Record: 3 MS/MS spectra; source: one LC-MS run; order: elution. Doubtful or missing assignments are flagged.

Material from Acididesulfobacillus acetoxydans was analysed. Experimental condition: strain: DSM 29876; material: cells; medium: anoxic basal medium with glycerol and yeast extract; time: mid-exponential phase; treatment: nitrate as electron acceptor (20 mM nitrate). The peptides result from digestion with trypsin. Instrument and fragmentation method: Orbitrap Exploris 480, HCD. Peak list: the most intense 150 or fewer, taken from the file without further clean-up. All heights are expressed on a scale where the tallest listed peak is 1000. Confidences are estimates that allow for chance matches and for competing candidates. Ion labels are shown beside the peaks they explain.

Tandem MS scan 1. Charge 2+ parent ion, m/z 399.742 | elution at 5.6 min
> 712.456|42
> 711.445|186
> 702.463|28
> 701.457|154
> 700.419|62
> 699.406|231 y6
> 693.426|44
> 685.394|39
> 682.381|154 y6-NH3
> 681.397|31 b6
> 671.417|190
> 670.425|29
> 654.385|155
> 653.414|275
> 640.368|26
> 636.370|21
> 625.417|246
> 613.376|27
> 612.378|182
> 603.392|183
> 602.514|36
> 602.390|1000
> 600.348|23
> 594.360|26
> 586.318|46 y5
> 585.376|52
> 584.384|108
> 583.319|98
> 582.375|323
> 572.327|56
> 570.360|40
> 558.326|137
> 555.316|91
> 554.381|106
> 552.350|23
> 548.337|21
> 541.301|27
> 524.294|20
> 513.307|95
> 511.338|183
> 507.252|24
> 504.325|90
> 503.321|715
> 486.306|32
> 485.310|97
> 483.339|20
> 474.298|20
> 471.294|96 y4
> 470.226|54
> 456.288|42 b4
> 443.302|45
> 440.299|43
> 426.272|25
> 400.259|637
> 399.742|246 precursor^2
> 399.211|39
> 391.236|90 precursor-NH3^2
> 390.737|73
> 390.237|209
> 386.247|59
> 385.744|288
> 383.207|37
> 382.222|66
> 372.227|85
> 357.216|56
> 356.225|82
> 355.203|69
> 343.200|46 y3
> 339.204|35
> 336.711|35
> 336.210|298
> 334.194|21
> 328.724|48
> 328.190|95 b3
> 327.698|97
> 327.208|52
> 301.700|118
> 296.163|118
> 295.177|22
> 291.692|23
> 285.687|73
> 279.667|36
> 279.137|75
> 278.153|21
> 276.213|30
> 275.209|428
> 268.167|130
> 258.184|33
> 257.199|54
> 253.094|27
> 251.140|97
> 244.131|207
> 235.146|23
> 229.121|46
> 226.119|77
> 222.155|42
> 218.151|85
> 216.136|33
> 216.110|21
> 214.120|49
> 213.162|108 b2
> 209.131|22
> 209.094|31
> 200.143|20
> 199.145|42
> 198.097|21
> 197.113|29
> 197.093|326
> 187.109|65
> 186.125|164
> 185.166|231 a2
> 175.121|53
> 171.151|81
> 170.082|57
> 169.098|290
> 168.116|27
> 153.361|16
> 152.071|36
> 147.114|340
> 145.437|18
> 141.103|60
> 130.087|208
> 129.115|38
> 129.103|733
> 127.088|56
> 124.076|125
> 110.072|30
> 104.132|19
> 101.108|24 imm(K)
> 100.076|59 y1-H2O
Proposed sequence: VIDKQPV
How sure: 0.55
Could also be: VDPLQVK, probability 0.05
The evidence is split between these peptides.
Observed mass: 797.469 Da

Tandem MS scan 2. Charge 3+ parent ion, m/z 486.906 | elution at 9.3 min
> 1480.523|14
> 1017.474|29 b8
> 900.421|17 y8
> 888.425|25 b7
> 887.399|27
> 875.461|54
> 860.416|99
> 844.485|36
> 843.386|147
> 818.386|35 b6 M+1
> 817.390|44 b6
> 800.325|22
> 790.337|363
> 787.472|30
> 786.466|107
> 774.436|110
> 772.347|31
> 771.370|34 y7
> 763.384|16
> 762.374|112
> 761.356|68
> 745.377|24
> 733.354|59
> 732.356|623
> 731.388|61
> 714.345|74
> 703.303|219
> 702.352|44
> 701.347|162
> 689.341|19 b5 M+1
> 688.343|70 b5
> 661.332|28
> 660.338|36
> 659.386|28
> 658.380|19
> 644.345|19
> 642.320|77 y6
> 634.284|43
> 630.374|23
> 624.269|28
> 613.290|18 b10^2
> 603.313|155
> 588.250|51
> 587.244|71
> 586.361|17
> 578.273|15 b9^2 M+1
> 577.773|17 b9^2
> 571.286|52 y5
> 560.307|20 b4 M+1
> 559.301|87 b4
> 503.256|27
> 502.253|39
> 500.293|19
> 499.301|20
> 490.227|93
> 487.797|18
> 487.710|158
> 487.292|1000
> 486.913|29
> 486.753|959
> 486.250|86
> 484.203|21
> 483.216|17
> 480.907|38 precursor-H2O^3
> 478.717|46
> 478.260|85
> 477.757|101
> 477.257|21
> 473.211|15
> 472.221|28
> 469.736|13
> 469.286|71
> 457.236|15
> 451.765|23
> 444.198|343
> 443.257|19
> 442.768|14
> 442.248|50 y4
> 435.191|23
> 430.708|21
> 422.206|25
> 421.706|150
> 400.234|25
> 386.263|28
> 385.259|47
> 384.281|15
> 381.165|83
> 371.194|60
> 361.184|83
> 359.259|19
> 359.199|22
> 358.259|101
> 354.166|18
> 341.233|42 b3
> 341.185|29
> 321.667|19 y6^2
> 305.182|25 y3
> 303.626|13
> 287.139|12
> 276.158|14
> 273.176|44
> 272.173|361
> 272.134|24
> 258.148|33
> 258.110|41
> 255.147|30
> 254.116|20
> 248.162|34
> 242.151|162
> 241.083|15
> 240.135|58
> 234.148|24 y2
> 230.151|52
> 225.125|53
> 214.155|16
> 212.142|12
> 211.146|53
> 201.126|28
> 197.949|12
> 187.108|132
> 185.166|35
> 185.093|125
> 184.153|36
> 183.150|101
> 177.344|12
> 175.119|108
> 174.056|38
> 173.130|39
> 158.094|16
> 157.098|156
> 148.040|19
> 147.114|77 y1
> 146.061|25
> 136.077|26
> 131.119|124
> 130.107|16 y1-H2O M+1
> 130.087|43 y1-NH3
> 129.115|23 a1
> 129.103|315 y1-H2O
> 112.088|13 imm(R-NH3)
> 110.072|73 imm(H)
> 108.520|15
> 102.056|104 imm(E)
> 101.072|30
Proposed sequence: RIAW(+31.99)EEAEHASK
How sure: 0.40
Observed mass: 1457.696 Da

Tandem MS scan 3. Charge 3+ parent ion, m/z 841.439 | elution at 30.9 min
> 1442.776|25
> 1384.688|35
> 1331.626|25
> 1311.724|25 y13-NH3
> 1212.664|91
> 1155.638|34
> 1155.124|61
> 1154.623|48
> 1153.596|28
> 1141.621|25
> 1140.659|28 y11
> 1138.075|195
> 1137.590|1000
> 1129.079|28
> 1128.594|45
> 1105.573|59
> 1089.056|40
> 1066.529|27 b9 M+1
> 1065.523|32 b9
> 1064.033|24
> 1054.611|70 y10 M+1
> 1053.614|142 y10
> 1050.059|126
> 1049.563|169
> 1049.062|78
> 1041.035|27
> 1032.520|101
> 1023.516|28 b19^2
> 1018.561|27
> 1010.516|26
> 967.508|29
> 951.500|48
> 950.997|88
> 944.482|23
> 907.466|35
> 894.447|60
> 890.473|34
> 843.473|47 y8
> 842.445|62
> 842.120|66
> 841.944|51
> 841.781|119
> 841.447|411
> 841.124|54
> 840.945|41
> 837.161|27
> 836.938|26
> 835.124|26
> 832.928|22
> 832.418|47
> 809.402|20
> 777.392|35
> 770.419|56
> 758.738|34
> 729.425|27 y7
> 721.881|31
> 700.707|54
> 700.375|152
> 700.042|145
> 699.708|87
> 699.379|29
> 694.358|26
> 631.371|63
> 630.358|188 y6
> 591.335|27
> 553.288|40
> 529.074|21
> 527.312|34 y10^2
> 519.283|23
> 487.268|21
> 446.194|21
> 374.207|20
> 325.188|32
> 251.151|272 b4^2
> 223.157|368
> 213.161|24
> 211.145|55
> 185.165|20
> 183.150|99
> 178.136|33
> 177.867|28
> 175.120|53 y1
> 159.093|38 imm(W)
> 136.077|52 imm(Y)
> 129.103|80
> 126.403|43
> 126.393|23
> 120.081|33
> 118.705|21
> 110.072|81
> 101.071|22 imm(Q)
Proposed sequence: KLMQGTYGWQSTSPLNVPGLTSR with an M+1 precursor
How sure: 0.90
Modified residues: none
Theoretical neutral mass: 2520.2795 Da
Bond coverage: 9 of 22
Observed mass: 2521.295 Da (M+1 peak)
Stretches of unproven order: K1-Q4, G5-W9, Q10-T12, P14-L15, P18-G19, L20-S22